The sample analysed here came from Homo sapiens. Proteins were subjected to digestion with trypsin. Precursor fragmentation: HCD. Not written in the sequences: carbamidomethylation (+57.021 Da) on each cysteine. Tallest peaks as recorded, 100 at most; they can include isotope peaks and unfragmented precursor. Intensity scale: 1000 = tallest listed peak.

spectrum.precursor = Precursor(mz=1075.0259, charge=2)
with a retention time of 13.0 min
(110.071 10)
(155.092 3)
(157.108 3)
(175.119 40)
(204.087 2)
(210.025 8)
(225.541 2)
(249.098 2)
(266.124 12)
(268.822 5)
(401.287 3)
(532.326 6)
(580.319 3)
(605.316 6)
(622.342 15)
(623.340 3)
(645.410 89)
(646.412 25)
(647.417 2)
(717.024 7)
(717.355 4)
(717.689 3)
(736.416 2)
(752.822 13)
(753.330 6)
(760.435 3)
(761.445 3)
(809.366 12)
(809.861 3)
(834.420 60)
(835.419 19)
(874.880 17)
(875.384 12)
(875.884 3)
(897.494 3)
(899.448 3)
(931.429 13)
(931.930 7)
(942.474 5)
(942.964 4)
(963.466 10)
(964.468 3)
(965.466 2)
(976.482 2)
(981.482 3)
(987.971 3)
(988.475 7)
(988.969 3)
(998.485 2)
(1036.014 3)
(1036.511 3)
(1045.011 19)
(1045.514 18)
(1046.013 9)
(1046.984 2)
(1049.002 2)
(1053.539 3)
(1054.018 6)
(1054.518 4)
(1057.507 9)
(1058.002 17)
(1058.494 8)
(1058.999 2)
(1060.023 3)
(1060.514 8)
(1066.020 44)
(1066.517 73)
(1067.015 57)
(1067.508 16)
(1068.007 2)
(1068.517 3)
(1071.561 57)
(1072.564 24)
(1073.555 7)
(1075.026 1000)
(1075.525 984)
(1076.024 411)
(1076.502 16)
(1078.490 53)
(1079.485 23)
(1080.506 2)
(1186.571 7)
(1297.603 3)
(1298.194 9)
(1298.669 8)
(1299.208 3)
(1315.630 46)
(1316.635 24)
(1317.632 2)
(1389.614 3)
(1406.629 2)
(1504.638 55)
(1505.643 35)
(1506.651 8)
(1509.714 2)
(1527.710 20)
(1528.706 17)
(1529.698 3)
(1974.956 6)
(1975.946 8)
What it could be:
1. HQSLRPDEDSSHDLMLLR (99%)
Calculated mass: 2148.0382 Da | Error: -0.4 ppm | Bond coverage: 12 of 17 | Species: Homo sapiens | Order taken from the database: H1-Q2, S3-R5, P6-D7
Interpreted peaks: Imm-H at 110.07 | y(1)-H2O at 157.11 | y(1) at 175.12 | b(2)-NH3 at 249.10 | b(2) at 266.12 | y(3) at 401.29 | y(4) at 532.33 | b(5)-NH3 at 605.32 | b(5) at 622.34 | b(5) iso1 at 623.34 | y(5) at 645.41 | y(5) iso1 at 646.41 | y(5) iso2 at 647.42 | b(13)(2+) at 752.82 | b(13)(2+) iso1 at 753.33 | y(6) at 760.44 | b(14)(2+) at 809.37 | b(14)(2+) iso1 at 809.86 | b(7) at 834.42 | b(7) iso1 at 835.42 | b(15)(2+) at 874.88 | b(15)(2+) iso1 at 875.38 | b(15)(2+) iso2 at 875.88 | y(7) at 897.49 | b(16)(2+) at 931.43 | b(16)(2+) iso1 at 931.93 | y(16)(2+) at 942.47 | b(8) at 963.47 | b(8) iso1 at 964.47 | b(8) iso2 at 965.47 | b(17)(2+) at 987.97 | b(17)(2+) iso1 at 988.48 | b(17)(2+) iso2 at 988.97 | prec-H2O(2+) at 1066.02 | prec-NH3(2+) at 1066.52 | prec-NH3(2+) iso1 at 1067.02 | prec-NH3(2+) iso2 at 1067.51 | prec-NH3(2+) iso3 at 1068.01 | y(9) at 1071.56 | y(9) iso1 at 1072.56 | prec(2+) at 1075.03 | prec(2+) iso1 at 1075.53 | prec(2+) iso2 at 1076.02 | b(9) at 1078.49 | b(9) iso1 at 1079.49 | y(11) at 1315.63 | y(11) iso1 at 1316.64 | y(11) iso2 at 1317.63 | b(12) at 1389.61 | b(13) at 1504.64 | b(13) iso1 at 1505.64 | b(13) iso2 at 1506.65 | y(13) at 1527.71 | y(13) iso1 at 1528.71 | y(13) iso2 at 1529.70